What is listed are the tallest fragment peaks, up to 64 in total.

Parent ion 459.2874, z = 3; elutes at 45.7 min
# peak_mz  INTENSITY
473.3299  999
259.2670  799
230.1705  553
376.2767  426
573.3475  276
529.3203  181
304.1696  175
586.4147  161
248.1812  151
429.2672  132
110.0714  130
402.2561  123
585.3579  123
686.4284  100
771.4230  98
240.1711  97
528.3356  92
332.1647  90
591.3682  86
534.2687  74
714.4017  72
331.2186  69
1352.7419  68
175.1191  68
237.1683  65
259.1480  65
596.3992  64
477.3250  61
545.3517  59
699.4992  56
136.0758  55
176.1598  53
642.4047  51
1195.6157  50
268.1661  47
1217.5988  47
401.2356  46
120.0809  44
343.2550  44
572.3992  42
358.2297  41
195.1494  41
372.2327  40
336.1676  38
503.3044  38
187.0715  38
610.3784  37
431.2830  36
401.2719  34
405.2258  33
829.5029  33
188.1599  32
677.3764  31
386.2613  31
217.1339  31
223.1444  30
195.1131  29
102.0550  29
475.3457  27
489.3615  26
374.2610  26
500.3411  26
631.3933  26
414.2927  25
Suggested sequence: (+229.16)-TEIIVNTK(+229.16)
Chance of being right: 90%
Modifications: a TMT 6/10/11-plex tag on the N-terminus and a TMT 6/10/11-plex tag on K8; Molecular formula: C56[13C]8H112N12[15N]2O18; Share of listed intensity explained: 24%; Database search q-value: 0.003; Protein: Beta sliding clamp (dnaN, P05649); Measured neutral mass: 1374.840 Da
Matched peaks:
imm(E): 102.0550
cleaved tag: 230.1705
b1: 331.2186
y1: 376.2767
y2: 477.3250
a3: 545.3517
b3: 573.3475
y3: 591.3682
b4: 686.4284

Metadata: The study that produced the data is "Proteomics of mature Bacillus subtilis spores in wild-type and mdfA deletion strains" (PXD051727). The sample was sourced from Bacillus subtilis PY79. Sample conditions: strain: PY79; material: mature spores; extract: high pH reversed-phase peptide fraction; fraction: 4. Cleaved with trypsin. The instrument was Orbitrap Fusion.